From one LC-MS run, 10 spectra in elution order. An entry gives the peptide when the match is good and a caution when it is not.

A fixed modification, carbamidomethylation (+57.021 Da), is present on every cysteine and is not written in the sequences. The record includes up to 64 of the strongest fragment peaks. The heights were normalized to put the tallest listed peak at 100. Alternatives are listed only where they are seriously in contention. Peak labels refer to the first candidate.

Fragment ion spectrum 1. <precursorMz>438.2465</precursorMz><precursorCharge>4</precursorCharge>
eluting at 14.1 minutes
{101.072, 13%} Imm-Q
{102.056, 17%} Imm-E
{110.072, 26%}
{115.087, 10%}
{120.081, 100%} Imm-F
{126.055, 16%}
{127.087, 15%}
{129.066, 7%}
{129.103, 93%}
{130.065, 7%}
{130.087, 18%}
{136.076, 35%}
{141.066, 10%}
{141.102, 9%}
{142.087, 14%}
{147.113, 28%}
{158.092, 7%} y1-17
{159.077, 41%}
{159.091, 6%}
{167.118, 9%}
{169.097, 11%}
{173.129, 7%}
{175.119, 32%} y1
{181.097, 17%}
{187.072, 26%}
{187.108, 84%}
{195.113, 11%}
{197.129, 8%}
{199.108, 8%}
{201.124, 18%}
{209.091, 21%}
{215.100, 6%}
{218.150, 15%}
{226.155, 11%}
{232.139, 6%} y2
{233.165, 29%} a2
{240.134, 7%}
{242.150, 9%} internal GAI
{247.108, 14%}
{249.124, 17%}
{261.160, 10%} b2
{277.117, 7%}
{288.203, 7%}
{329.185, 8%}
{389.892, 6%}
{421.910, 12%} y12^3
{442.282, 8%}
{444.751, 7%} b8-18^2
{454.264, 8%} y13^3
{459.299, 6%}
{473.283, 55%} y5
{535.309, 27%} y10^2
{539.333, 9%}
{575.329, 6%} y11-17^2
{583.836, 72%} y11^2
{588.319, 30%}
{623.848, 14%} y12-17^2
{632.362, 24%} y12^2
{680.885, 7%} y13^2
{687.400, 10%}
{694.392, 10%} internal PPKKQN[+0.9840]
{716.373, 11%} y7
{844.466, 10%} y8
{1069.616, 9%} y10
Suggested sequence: IFEPPPPKKQN[+0.9840]GAIGR (high, 98%)
Monoisotopic mass: 1748.9574 Da | Mass error: -0.3 ppm | Protein's organism: Homo sapiens | Measured neutral mass: 1748.957 Da

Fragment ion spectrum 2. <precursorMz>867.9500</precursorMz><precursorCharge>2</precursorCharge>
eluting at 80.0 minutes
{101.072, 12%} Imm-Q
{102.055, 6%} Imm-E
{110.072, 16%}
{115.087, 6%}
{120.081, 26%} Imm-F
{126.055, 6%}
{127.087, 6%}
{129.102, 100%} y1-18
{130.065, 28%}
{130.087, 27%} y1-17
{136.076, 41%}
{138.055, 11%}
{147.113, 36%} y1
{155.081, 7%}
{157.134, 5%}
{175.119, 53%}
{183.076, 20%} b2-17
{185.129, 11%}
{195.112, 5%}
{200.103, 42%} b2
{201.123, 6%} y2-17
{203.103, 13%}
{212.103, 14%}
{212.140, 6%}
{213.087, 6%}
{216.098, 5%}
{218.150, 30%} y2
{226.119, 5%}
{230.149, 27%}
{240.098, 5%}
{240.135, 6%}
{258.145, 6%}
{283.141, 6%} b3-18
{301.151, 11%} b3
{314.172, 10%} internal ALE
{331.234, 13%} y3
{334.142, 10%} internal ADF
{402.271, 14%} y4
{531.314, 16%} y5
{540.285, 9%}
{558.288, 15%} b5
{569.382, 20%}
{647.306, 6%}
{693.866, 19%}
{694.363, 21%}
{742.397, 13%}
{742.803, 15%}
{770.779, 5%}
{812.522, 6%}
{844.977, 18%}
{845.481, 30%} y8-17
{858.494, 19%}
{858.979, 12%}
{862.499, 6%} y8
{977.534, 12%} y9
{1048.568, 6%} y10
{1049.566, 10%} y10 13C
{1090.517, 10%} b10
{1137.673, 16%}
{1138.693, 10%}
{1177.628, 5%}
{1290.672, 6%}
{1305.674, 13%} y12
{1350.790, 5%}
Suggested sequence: AQTKEQADFALEALAK as its M+1 isotope (medium, 80%) or AQTKEQ[+0.9840]ADFALEALAK (very low, 10%)
Measured neutral mass: 1733.885 Da (M+1 peak)

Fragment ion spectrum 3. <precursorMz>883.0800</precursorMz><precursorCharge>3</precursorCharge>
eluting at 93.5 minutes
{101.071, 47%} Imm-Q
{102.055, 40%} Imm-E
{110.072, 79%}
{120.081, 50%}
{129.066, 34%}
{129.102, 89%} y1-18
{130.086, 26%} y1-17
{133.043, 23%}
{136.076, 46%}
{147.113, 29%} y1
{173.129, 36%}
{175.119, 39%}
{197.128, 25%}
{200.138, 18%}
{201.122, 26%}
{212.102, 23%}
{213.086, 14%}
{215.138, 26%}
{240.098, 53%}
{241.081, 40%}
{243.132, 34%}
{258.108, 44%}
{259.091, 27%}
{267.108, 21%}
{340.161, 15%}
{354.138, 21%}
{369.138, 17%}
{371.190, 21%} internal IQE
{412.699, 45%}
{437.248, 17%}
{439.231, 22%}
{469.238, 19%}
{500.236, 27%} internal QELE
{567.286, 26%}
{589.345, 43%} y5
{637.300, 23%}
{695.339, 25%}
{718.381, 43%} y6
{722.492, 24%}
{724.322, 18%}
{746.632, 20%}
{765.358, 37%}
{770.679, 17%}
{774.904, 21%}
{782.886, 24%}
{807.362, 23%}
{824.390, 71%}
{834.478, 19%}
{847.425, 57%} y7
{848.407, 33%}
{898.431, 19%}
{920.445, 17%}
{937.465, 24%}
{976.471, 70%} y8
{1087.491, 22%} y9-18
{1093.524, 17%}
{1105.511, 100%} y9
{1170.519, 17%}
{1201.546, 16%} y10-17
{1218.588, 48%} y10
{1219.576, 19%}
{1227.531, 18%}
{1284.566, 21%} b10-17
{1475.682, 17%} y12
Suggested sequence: [+42.0106]-M[+15.9949]QQNIQELEEQLEEEESARQK (fairly high, 90%)
Monoisotopic mass: 2646.2079 Da | Mass error: +3.9 ppm | Protein's organism: Homo sapiens | Measured neutral mass: 2646.218 Da

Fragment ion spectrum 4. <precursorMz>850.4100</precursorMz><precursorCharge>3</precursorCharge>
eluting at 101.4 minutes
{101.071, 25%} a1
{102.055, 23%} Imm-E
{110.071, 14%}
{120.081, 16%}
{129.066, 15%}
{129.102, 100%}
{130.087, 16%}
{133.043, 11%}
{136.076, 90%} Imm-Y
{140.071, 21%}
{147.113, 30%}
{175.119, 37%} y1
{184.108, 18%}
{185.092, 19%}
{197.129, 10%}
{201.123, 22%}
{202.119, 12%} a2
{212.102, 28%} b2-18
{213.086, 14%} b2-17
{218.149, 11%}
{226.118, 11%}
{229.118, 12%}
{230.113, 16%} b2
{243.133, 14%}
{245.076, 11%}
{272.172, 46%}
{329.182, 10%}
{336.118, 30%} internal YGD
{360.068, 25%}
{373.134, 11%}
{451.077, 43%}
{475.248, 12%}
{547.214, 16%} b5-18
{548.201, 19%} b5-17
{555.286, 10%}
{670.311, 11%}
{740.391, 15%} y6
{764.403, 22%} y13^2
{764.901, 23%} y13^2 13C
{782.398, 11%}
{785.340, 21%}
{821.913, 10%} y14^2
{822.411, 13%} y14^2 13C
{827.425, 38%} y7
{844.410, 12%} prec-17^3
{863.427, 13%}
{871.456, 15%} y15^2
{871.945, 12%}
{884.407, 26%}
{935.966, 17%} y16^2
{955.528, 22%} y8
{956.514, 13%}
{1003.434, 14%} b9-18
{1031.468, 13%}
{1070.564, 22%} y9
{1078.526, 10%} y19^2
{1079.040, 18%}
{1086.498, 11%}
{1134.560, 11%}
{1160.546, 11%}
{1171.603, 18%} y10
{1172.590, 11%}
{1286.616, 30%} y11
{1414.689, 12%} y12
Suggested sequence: QTYGDIEVDLKDTDKSSTYTLR as its M+1 isotope (fairly high, 90%)
Monoisotopic mass: 2547.2340 Da | Protein's organism: Homo sapiens | Measured neutral mass: 2548.208 Da (M+1 peak)

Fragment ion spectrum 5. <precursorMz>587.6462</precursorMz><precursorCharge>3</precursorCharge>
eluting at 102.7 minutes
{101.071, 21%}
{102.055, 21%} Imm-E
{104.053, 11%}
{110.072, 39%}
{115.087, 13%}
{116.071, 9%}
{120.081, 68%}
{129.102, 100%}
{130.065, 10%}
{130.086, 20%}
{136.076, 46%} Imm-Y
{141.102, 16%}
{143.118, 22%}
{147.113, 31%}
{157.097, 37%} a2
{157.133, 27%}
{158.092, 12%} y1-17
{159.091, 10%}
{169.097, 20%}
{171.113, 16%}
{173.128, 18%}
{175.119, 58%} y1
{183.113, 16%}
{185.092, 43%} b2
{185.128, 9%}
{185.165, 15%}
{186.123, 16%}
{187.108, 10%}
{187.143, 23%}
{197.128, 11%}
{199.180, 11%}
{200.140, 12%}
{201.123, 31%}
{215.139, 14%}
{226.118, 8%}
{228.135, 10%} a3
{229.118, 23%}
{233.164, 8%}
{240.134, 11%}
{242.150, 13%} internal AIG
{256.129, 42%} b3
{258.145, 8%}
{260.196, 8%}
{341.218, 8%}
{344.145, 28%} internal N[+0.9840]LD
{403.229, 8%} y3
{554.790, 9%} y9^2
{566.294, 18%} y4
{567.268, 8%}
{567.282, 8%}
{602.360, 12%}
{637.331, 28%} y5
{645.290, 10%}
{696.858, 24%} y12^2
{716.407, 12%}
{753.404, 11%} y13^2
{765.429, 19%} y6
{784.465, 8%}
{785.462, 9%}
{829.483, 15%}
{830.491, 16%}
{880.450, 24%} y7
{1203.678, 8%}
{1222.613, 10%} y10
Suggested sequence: SPAIGLNN[+0.9840]LDKAYVER (medium, 75%) or SPAIGLN[+0.9840]NLDKAYVER (very low, 20%)
The fragments leave the site open.
Protein's organism: Homo sapiens | Measured neutral mass: 1759.917 Da

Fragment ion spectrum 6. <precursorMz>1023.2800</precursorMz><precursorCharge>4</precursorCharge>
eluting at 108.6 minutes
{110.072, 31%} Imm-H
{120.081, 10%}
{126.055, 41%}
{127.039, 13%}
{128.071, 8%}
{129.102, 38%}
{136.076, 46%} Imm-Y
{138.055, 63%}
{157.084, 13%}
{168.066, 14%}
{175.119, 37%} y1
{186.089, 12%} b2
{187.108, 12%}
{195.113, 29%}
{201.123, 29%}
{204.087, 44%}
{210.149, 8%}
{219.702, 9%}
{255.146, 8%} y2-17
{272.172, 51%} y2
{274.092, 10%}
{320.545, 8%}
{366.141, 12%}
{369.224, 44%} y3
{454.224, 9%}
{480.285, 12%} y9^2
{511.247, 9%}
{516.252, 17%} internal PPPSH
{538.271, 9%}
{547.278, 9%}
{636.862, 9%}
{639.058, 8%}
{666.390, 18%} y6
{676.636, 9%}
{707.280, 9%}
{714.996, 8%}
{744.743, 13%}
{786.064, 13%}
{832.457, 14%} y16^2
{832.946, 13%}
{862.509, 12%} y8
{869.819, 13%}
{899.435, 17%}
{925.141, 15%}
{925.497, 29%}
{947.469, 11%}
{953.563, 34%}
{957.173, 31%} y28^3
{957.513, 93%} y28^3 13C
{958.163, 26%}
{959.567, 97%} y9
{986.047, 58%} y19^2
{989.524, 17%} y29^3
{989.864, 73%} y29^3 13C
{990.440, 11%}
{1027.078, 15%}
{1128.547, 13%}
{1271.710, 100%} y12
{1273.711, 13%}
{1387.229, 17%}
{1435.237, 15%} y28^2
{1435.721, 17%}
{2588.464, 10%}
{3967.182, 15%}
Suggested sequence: GQTSYSTTSLPPPPPSHPASQPPLPASHPSQPPVPSLPPR as its M+1 isotope (fairly high, 90%)
Monoisotopic mass: 4088.0756 Da | Protein's organism: Homo sapiens | Measured neutral mass: 4089.091 Da (M+1 peak)

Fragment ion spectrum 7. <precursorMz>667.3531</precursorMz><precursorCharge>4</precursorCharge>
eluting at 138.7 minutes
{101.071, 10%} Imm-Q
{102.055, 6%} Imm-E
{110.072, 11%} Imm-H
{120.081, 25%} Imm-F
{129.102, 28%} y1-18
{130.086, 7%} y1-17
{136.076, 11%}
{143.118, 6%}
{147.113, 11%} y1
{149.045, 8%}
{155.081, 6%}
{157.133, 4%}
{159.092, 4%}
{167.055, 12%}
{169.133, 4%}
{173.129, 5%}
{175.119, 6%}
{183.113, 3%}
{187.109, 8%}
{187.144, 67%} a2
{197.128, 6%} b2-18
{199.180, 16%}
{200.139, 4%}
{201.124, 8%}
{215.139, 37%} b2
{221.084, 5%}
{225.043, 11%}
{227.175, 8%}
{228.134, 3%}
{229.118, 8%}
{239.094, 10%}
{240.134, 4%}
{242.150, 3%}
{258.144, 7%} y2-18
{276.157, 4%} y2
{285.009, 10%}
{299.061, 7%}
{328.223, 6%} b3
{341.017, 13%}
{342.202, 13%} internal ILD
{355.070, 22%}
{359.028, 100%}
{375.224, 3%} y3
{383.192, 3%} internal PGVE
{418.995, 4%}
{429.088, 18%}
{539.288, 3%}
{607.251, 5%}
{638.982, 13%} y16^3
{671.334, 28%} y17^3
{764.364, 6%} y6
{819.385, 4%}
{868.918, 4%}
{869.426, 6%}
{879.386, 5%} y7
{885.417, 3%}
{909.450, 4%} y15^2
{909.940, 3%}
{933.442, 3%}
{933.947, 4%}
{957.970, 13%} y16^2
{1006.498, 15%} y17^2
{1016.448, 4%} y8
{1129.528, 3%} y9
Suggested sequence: TLILDVPPGVEKFQLHDCTQVEK (high, 99%)
Monoisotopic mass: 2665.3785 Da | Mass error: +1.8 ppm | Protein's organism: Homo sapiens | Measured neutral mass: 2665.383 Da

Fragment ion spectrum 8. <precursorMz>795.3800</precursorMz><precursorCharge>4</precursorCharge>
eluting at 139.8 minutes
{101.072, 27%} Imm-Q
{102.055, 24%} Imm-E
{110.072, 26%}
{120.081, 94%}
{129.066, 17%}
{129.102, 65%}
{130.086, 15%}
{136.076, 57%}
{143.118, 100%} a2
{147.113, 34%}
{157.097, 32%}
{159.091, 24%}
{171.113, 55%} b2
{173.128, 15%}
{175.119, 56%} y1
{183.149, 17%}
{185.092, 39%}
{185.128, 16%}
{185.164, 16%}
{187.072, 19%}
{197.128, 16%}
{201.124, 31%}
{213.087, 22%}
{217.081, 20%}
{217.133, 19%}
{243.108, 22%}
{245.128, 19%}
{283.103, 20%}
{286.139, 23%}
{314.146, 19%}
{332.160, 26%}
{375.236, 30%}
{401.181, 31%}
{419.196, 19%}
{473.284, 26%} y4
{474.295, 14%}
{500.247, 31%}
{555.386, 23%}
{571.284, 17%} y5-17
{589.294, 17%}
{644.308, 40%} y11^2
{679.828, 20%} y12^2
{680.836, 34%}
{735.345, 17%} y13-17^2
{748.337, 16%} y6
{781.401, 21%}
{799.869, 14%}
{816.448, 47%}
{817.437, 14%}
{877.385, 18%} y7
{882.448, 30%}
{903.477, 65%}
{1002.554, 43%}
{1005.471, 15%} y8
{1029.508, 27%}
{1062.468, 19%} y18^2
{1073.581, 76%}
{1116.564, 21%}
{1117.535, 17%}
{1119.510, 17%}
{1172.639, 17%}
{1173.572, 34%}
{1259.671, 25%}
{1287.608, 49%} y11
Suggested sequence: AVTDSINQLITM[+15.9949]CTQQAPGQKECDNALR (fairly high, 90%)
Monoisotopic mass: 3177.4853 Da | Mass error: +1.8 ppm | Protein's organism: Homo sapiens | Measured neutral mass: 3177.491 Da

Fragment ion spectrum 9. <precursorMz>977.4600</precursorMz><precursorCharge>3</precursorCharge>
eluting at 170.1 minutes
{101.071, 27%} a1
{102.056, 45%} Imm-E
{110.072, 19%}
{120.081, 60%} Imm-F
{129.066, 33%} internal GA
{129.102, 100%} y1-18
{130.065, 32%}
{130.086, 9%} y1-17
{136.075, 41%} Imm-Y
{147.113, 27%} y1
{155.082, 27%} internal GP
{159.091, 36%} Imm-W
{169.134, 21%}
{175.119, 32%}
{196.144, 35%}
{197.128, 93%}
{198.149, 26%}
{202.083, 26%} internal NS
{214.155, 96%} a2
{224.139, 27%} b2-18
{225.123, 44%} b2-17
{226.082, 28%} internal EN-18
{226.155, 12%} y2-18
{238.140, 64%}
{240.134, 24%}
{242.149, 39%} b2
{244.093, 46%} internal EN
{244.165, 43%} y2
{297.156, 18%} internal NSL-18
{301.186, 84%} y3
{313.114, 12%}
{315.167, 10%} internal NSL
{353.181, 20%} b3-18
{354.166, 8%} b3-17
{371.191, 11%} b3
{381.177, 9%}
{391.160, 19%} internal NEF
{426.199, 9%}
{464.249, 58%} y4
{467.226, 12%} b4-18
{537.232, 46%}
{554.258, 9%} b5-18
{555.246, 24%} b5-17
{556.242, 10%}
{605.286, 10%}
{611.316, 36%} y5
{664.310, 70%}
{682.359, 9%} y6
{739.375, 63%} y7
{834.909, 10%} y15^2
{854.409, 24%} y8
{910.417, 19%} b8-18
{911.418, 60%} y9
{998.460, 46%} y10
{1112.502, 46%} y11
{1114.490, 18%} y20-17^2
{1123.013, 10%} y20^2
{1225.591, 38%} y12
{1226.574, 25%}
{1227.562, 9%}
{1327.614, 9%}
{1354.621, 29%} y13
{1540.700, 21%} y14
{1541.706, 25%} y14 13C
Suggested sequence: QLENSLNEFGEKWELNSGDGAFYGPK as its M+1 isotope (fairly high, 90%)
Monoisotopic mass: 2928.3566 Da | Protein's organism: Homo sapiens | Measured neutral mass: 2929.358 Da (M+1 peak)

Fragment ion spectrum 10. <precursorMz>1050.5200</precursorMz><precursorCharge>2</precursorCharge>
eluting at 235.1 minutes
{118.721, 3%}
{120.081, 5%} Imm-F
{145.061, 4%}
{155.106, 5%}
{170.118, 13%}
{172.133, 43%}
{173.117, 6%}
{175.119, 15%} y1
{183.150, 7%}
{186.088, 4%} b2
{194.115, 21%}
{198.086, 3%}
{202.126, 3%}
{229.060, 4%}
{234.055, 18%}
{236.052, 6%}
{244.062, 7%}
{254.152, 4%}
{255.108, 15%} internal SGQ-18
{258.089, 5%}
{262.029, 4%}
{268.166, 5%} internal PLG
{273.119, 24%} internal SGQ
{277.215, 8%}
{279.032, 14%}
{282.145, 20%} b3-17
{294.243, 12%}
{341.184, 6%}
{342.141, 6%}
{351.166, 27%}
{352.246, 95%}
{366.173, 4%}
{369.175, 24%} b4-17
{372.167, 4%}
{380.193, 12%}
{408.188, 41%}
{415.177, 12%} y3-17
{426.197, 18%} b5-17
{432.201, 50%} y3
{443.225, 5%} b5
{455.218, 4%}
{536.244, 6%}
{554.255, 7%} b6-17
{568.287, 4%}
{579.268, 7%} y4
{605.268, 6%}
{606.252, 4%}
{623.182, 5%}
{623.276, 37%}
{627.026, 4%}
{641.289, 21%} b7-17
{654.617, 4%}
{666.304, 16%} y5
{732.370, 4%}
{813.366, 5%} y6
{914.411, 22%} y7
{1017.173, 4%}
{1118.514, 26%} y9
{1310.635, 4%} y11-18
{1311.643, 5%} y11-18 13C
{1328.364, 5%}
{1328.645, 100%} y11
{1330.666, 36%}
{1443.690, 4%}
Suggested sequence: QGLSGQSLPLGFTFSFPCR as its M+1 isotope (medium, 70%) or QGLSGQ[+0.9840]SLPLGFTFSFPCR (very low, 15%)
Protein's organism: Homo sapiens | Measured neutral mass: 2099.025 Da (M+1 peak)

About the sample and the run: The sample was sourced from Homo sapiens. Sample details: material: peripheral blood mononuclear cells; treatment: inflammatory stimulation; extract: cytoplasmic protein fraction; method: Q Exactive, shotgun LC-MS/MS. Digestion protease: trypsin. The fragmentation method was HCD.